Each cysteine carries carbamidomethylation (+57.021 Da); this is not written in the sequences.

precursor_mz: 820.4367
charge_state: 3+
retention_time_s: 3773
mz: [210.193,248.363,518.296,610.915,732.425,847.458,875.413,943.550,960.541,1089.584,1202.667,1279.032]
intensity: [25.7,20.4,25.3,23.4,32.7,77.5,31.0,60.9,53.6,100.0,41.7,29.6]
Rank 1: IEETSLAMPATLIEIDLTTLER
How sure: 0.90
Other possibilities: none
Calculated monoisotopic mass: 2458.2877 Da | Error: +0.2 ppm | Cleavages seen: 7 of 21 | Order taken from the database: I1-M8, P9-L12, L17-T18, T19-R22
Fragment ions:
518.296  y_4+
732.425  y_6+
847.458  y_7+
960.541  y_8+
1089.584  y_9+
1202.667  y_10+
875.413  b_8+

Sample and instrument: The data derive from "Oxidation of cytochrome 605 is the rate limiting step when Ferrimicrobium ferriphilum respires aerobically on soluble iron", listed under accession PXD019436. Source organism: Ferrimicrobium acidiphilum DSM 19497. Sample conditions: strain: DSM 19497; material: cells. The enzyme used for digestion was trypsin. MS/MS on Orbitrap Fusion, fragmentation by HCD.